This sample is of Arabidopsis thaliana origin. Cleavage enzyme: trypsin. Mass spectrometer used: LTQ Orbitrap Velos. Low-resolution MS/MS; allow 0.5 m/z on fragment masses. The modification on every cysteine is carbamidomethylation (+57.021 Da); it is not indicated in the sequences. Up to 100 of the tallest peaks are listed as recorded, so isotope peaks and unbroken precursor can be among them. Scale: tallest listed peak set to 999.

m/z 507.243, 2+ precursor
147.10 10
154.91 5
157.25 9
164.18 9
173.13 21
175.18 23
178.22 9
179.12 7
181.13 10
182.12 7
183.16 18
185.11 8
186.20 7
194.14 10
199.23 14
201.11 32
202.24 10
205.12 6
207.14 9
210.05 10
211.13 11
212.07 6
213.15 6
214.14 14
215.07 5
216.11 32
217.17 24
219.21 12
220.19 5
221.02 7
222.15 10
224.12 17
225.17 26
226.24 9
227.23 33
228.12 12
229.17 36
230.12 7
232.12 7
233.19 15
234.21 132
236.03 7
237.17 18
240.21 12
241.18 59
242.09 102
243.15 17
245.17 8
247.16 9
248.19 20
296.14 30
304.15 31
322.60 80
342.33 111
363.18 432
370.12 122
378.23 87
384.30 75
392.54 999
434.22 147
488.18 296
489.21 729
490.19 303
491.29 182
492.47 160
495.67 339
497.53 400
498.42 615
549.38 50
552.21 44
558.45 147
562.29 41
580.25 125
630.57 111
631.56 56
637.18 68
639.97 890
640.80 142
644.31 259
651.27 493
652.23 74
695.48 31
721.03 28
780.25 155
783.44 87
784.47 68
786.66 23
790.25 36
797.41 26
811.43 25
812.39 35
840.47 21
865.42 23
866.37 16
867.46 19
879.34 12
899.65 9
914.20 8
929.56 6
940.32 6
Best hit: [Gln->pyro-Glu]-QEEPLAESK, 0.99
Matched intensity: 31%
Backbone bonds with an ion: 5 of 8
Observed mass: 1012.471 Da
Residues the ladder does not order: Q1-E2, P4-L5, S8-K9
Fragment ions: 234.21 (y2+); 363.18 (y3+); 434.22 (y4+); 644.31 (y6+); 241.18 (b2+); 370.12 (b3+); 580.25 (b5+); 651.27 (b6+); 780.25 (b7+); 216.11 (y2-H2O+); 378.23 (y7-H2O++); 562.29 (b5-H2O+); 552.21 (a5+); 498.42 (precursor-H2O++); 652.23 (b6+ iso1)